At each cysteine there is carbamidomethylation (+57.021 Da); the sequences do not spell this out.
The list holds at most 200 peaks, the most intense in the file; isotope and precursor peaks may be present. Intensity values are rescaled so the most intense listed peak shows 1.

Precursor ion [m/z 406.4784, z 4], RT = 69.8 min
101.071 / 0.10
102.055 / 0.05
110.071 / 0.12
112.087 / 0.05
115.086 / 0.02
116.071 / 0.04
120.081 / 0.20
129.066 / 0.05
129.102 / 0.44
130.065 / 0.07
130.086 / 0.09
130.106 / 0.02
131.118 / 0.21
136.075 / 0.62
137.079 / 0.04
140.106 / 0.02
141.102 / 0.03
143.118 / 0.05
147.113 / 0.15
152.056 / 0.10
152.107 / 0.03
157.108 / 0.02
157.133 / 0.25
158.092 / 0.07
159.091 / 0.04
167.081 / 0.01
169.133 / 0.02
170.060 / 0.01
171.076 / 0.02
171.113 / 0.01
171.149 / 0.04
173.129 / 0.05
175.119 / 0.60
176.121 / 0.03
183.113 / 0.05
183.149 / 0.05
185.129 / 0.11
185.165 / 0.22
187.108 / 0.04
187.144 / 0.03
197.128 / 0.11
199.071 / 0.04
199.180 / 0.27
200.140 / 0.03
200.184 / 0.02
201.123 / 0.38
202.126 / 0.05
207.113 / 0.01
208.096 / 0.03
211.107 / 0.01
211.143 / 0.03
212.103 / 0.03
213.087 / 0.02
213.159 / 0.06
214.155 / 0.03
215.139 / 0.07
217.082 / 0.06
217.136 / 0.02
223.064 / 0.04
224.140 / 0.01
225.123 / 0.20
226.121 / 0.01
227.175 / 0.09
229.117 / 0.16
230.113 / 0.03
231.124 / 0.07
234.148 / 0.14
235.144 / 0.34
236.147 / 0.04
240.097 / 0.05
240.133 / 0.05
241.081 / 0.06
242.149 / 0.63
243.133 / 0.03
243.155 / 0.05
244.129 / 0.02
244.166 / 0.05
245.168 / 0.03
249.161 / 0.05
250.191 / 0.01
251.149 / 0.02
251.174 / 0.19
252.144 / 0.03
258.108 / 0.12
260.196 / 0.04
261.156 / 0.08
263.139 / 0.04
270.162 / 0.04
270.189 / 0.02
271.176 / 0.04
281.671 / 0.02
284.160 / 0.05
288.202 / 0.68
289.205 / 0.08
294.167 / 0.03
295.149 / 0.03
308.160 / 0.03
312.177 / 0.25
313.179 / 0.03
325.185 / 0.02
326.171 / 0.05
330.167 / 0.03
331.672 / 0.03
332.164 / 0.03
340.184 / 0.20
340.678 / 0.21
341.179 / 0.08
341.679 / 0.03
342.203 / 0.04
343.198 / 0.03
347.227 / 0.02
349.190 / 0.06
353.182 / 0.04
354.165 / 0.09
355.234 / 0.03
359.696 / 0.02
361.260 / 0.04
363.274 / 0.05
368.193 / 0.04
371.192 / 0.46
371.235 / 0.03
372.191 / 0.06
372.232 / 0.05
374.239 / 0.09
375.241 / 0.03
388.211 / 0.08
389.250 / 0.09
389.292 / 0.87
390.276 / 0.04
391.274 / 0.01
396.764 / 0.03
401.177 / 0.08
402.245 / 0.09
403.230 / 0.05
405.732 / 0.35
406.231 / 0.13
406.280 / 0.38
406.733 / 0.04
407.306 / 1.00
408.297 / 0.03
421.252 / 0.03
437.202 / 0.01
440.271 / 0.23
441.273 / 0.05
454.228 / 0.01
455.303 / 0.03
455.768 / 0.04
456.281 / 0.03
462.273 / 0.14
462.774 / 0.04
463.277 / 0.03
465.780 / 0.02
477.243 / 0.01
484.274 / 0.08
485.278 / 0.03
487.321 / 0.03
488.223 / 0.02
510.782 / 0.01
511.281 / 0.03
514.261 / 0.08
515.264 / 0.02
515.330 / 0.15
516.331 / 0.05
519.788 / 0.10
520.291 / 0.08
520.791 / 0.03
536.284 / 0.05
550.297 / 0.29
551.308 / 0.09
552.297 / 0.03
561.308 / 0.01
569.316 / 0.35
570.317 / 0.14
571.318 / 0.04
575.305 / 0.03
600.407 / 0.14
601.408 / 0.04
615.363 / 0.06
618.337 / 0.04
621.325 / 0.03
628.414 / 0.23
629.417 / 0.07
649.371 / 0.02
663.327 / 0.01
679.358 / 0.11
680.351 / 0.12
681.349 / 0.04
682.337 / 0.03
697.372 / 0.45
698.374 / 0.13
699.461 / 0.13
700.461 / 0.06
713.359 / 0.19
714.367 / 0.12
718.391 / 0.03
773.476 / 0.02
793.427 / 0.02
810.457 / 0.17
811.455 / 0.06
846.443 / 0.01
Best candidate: LQELTDLLQEKHR - 99%
Modified residues: none; Calculated mass: 1621.8788 Da; Intensity explained: 32%; Bonds covered: 11 of 12; Protein's organism: Homo sapiens; Observed mass: 1621.884 Da; Order taken from the database: L1-Q2
Annotated peaks:
| m/z | ion |
|---|---|
| 101.071 | immonium Q |
| 102.055 | immonium E |
| 110.071 | immonium H |
| 112.087 | immonium R-NH3 |
| 157.108 | y(1)-H2O+ |
| 158.092 | y(1)-NH3+ |
| 175.119 | y(1)+ |
| 176.121 | y(1)+ iso1 |
| 214.155 | a(2)+ |
| 224.140 | b(2)-H2O+ |
| 225.123 | b(2)-NH3+ |
| 242.149 | b(2)+ |
| 243.155 | b(2)+ iso1 |
| 294.167 | y(2)-H2O+ |
| 295.149 | y(2)-NH3+ |
| 312.177 | y(2)+ |
| 313.179 | y(2)+ iso1 |
| 330.167 | int LTD |
| 340.184 | y(5)-H2O++ |
| 340.678 | y(5)-NH3++ |
| 341.179 | y(5)-NH3++ iso1 |
| 341.679 | y(5)-NH3++ iso2 |
| 342.203 | int DLL |
| 343.198 | a(3)+ |
| 349.190 | y(5)++ |
| 353.182 | b(3)-H2O+ |
| 354.165 | b(3)-NH3+ |
| 355.234 | int LLQ |
| 371.192 | b(3)+ |
| 440.271 | y(3)+ |
| 441.273 | y(3)+ iso1 |
| 456.281 | a(4)+ |
| 462.273 | y(7)++ |
| 462.774 | y(7)++ iso1 |
| 463.277 | y(7)++ iso2 |
| 484.274 | b(4)+ |
| 485.278 | b(4)+ iso1 |
| 510.782 | y(8)-H2O++ |
| 519.788 | y(8)++ |
| 520.291 | y(8)++ iso1 |
| 520.791 | y(8)++ iso2 |
| 551.308 | y(4)-H2O+ |
| 561.308 | y(9)-H2O++ |
| 569.316 | y(4)+ |
| 570.317 | y(4)+ iso1 |
| 571.318 | y(4)+ iso2 |
| 618.337 | y(10)-NH3++ |
| 679.358 | y(5)-H2O+ |
| 680.351 | y(5)-NH3+ |
| 681.349 | y(5)-NH3+ iso1 |
| 682.337 | b(6)-H2O+ |
| 697.372 | y(5)+ |
| 698.374 | y(5)+ iso1 |
| 793.427 | y(6)-NH3+ |
| 810.457 | y(6)+ |
| 811.455 | y(6)+ iso1 |

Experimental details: The specimen is from Homo sapiens. Proteins were subjected to digestion with trypsin. Tandem mass spectra were obtained by HCD.